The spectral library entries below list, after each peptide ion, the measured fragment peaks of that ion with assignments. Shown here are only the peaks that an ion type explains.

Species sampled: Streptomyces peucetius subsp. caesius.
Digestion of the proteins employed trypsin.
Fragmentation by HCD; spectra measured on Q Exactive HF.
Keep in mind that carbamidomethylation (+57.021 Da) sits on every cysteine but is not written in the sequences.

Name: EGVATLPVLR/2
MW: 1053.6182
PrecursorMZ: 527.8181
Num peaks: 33
74.061 71 imm T
84.045 171 imm E-H2O
86.097 886 imm L/I
102.055 148 a1
112.087 56 imm R-NH3
129.103 476 GV-CO internal
143.118 100 VA-CO internal
155.082 144 AT-H2O internal
157.097 91 GV internal
158.092 49 y1-NH3
159.076 53 a2
169.061 199 b2-H2O
169.134 71 PV-CO internal
171.113 88 VA internal
173.092 139 AT internal
175.119 463 y1
187.072 464 b2
187.144 68 TL-CO internal
197.129 128 PV internal
215.139 52 TL internal
258.145 55 a3
268.130 239 b3-H2O
271.176 67 y2-NH3
286.141 153 b3
288.204 50 y2
310.213 52 LPV internal
339.166 55 b4-H2O
467.299 98 y4-NH3
484.325 999 y4
597.408 342 y5
698.457 540 y6
751.481 69 y7-H2O
769.494 551 y7
Confidence in the match: 0.99